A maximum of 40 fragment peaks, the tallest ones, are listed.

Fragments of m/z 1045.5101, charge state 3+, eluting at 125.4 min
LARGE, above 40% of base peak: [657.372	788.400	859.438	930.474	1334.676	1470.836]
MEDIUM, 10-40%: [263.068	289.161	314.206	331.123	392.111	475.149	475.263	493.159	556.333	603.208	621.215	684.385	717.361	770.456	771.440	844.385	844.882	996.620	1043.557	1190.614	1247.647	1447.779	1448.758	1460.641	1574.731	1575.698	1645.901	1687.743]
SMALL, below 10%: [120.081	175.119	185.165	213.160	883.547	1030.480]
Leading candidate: LVTLEQSSGDDEDANLLSGFIAAANQSVNR (confidence 99%)
Formula: C131H212N38O51
Mass error: -2.5 ppm
Share of listed intensity explained: 55%
Backbone bonds with an ion: 17 of 29
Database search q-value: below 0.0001
Fragment matches: 175.119 [y1]; 289.161 [y2]; 475.263 [y4]; 717.361 [y6]; 788.400 [y7]; 859.438 [y8]; 930.474 [y9]; 1043.557 [y10]; 1190.614 [y11]; 1247.647 [y12]; 1334.676 [y13]; 1447.779 [y14]; 213.160 [b2]; 314.206 [b3]; 556.333 [b5]; 684.385 [b6]; 1460.641 [b14]; 1687.743 [b16]; 185.165 [a2]; 120.081 [immonium F]
Probable second peptide in the scan: M(ox)DETQPDYVLILPWNIK (2+, m/z 1046.03): 263.068 [b2]; 392.111 [b3]; 493.159 [b4]; 621.215 [b5]; 657.372 [y5]; 770.456 [y6]; 996.620 [y8]; 1470.836 [y12]

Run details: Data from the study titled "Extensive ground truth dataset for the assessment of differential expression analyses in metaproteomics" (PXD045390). The digestion used trypsin. Instrument: Orbitrap Exploris 480 (fragmentation by HCD).